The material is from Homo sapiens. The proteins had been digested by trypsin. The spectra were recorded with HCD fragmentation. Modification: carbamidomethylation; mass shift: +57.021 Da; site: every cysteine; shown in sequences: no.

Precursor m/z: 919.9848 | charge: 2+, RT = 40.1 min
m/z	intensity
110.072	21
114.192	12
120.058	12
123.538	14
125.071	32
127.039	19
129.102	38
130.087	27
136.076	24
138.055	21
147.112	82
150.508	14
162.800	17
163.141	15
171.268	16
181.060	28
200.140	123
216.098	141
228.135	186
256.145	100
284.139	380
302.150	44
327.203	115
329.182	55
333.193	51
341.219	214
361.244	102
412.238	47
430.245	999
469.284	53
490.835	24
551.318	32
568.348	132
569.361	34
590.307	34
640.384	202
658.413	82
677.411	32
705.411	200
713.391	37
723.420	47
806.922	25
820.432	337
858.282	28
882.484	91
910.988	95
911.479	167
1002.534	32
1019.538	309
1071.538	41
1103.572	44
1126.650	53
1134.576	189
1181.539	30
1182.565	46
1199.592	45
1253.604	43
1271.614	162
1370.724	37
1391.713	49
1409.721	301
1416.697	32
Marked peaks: 147.11 y1+ +K, 333.19 y2+ +W, 430.25 y3+ +P, 640.38 y5+ +PI, 882.48 y7+ +NQ, 1019.54 y8+ +H, 1134.58 y9+ +D, 1271.61 y10+ +H, 1370.72 y11+ +V, 228.14 b2+ +NL, 341.22 b3+ +L, 469.28 b4+ +Q, 568.35 b5+ +V, 705.41 b6+ +H, 820.43 b7+ +D, 1071.54 b9+ +HN, 1199.59 b10+ +Q, 1409.72 b12+ +PI, 129.10 y1-H2O+, 130.09 y1-NH3+, 1002.53 y8-NH3+, 1253.60 y10-H2O+, 551.32 b5-NH3+, 1182.57 b10-NH3+, 1391.71 b12-H2O+, 200.14 a2+, 677.41 a6+, 910.99 precursor-H2O++, 911.48 precursor-NH3++, 256.15 internal-PW-CO, 284.14 internal-PW, 110.07 immonium H
Plausible peptides: {"NLLQVHDHNQPIPWK": "99%"}
Modified residues: none
Monoisotopic mass: 1837.9588 Da
Mass error: -2.0 ppm
Share of listed intensity explained: 80%
Cleavages seen: 12 of 14
Source protein: SREBP regulating gene protein (SPRING1, Q9H741)
Protein's organism: Homo sapiens
Measured neutral mass: 1837.955 Da